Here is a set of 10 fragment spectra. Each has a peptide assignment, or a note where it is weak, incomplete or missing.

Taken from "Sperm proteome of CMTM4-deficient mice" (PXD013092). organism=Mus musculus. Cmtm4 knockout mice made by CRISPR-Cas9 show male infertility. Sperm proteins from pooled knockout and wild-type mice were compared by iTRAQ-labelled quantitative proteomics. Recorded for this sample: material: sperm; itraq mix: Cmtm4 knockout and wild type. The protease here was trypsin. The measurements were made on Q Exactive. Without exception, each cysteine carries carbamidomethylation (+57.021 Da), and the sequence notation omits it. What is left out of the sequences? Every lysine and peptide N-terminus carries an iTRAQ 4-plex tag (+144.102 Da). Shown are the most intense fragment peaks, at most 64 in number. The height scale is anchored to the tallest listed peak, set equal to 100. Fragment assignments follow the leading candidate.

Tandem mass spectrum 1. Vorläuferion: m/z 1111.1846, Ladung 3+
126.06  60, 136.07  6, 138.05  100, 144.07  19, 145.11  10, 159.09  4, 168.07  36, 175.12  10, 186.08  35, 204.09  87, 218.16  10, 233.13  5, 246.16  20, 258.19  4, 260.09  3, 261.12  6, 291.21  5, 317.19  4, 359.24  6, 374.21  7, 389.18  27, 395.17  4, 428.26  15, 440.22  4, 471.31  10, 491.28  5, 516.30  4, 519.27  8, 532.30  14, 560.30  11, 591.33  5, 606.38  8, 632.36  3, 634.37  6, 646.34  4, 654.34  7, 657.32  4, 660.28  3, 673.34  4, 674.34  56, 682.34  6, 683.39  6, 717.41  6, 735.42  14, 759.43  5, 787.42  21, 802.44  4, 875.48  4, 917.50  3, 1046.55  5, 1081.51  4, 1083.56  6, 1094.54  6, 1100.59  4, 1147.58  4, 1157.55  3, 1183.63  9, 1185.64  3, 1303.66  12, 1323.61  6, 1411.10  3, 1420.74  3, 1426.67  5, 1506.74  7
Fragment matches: no assignments
Possible peptides: unidentified

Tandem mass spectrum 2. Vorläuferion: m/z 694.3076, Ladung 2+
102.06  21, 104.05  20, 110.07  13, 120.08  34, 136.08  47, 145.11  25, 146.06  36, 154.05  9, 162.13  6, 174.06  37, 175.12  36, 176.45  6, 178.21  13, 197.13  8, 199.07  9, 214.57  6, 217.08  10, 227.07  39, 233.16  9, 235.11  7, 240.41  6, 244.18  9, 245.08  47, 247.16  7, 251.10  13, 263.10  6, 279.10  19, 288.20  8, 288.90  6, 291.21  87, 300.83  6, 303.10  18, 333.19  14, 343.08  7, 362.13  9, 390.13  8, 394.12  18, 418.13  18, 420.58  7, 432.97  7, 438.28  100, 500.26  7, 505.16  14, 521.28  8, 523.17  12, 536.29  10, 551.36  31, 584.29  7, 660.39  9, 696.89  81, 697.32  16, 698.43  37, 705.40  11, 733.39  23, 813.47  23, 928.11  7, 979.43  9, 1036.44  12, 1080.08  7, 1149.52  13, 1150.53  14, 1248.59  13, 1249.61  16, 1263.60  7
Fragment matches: no assignments
Possible peptides: unidentified

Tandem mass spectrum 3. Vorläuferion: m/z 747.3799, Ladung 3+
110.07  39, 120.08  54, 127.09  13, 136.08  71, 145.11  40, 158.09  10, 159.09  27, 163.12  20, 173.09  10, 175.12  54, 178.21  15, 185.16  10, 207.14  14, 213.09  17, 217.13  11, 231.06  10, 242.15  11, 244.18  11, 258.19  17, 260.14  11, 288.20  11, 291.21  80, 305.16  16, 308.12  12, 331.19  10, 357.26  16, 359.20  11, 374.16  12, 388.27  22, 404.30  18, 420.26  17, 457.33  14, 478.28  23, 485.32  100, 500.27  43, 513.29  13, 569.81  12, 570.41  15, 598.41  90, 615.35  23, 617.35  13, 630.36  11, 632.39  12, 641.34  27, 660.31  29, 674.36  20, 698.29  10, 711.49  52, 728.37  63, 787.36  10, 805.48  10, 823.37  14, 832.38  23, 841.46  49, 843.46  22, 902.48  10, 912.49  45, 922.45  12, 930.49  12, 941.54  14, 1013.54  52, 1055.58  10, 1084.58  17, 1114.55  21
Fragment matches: no assignments
Possible peptides: no peptide assigned

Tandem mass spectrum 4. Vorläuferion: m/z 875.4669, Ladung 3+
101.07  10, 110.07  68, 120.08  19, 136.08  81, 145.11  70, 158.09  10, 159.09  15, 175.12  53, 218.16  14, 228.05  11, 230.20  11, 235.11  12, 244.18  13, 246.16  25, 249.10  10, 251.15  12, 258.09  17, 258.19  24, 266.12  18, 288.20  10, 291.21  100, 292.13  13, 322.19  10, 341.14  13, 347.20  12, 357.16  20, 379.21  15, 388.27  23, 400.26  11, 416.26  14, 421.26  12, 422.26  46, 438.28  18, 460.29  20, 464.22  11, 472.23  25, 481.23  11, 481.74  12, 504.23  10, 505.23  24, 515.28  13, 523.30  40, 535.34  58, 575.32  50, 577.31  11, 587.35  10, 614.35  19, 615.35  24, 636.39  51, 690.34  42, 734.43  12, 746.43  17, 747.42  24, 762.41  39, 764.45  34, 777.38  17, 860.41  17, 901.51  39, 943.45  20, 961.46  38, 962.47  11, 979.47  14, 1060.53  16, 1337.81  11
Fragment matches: no assignments
Possible peptides: none found

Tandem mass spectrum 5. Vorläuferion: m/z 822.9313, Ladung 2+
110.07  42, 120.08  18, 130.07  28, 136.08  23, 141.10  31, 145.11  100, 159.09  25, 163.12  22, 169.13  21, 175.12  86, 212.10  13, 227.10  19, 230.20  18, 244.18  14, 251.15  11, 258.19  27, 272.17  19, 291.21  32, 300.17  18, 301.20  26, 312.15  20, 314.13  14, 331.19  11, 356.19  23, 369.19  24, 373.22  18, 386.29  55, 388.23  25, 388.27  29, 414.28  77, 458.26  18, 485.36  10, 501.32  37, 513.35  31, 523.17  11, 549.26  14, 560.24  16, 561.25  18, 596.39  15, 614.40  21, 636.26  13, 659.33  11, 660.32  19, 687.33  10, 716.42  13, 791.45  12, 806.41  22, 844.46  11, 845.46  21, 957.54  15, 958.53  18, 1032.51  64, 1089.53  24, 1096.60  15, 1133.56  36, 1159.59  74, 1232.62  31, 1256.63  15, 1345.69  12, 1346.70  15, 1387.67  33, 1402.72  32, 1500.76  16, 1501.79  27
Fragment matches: no assignments
Possible peptides: unassigned

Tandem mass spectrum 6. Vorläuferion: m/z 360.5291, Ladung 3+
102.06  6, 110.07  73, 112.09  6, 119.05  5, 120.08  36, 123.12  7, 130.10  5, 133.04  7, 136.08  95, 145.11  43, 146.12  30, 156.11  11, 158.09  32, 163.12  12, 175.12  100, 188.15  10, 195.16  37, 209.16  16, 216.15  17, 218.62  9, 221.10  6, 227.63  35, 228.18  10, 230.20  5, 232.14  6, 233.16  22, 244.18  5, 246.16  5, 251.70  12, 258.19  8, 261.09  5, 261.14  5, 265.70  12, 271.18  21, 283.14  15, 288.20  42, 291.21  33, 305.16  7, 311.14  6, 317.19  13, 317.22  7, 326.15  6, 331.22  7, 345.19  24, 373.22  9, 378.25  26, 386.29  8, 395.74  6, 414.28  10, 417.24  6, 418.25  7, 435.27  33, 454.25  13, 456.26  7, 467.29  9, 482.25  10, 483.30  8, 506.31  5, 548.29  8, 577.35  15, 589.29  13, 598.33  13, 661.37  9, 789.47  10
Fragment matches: [(175.12, "y_1"), (288.20, "y_2"), (435.27, "y_3"), (598.33, "y_4"), (216.15, "b_1"), (345.19, "b_2"), (482.25, "b_3"), (158.09, "y_1-NH3"), (271.18, "y_2-NH3"), (418.25, "y_3-NH3"), (188.15, "a_1"), (317.19, "a_2"), (454.25, "a_3"), (283.14, "int. YF-CO"), (311.14, "int. YF"), (102.06, "E immonium"), (110.07, "H immonium"), (112.09, "R-NH3 immonium"), (120.08, "F immonium"), (136.08, "Y immonium"), (145.11, "cleaved tag")]
Possible peptides:
* AEHYFIR (confidence 0.90)

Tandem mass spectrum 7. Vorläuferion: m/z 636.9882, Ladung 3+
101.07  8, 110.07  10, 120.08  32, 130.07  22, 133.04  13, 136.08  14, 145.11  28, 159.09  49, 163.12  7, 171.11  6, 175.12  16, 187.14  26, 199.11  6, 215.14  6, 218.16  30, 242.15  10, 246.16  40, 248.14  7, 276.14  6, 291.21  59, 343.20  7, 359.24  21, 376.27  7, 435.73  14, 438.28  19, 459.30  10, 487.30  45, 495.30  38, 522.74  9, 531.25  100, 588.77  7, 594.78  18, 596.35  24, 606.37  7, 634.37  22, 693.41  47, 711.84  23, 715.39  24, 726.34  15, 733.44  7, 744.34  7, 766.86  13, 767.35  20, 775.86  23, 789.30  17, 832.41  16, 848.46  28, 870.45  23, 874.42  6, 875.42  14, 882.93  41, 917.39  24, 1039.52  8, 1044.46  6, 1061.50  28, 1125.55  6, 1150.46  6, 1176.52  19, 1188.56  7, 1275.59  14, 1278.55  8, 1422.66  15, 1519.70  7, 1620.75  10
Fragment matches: no assignments
Possible peptides: no reliable match

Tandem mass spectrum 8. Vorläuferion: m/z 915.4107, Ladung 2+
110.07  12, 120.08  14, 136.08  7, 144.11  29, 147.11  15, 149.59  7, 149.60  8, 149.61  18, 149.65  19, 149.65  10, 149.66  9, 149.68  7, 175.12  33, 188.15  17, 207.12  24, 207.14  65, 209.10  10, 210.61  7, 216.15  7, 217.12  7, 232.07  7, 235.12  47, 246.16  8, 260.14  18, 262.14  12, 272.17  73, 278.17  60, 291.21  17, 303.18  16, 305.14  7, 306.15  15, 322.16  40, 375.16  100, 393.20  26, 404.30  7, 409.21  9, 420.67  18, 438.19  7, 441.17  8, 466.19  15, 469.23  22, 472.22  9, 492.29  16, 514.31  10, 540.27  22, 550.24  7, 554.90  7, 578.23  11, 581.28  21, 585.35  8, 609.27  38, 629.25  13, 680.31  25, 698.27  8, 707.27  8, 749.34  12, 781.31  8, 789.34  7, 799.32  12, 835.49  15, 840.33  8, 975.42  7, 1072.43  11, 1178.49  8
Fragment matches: no assignments
Possible peptides: none found

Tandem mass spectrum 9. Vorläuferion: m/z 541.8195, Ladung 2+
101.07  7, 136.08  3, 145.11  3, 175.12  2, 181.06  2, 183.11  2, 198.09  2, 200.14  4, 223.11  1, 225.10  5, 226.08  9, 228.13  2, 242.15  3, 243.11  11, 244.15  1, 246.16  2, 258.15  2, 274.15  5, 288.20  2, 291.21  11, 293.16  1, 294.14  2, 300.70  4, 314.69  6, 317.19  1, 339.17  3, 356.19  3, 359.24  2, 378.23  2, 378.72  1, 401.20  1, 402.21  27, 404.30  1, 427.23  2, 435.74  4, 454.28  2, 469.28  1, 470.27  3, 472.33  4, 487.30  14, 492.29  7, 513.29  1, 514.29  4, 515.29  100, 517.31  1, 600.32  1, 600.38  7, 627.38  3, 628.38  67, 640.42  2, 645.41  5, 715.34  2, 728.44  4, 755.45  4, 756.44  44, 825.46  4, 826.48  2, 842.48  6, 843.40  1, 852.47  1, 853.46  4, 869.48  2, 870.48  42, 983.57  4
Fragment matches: no assignments
Possible peptides: none found

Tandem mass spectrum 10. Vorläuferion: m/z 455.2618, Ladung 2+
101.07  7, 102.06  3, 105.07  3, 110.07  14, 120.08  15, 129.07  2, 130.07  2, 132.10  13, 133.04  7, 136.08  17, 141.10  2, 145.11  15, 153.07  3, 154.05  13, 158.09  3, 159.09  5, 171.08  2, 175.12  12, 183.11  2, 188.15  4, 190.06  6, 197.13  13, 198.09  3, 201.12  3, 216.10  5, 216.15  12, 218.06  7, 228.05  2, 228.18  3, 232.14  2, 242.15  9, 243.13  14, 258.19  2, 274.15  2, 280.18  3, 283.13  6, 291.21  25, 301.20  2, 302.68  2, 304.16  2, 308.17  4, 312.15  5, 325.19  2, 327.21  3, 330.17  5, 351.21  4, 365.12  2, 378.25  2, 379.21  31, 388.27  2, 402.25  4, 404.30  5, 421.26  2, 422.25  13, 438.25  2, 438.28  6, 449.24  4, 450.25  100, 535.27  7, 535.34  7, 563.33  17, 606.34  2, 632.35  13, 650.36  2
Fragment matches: [(132.10, "y_1"), (216.15, "b_1"), (379.21, "b_2"), (450.25, "b_3"), (563.33, "b_4"), (650.36, "b_5"), (242.15, "y_2-H2O"), (243.13, "y_2-NH3"), (330.17, "y_3-NH3"), (632.35, "b_5-H2O"), (188.15, "a_1"), (351.21, "a_2"), (422.25, "a_3"), (535.34, "a_4"), (183.11, "int. LS-H2O"), (198.09, "int. SQ-H2O"), (201.12, "int. LS"), (216.10, "int. SQ"), (101.07, "Q immonium"), (136.08, "Y immonium"), (145.11, "cleaved tag")]
Possible peptides:
* AYALSQL (confidence 0.75)
* other (confidence 0.25)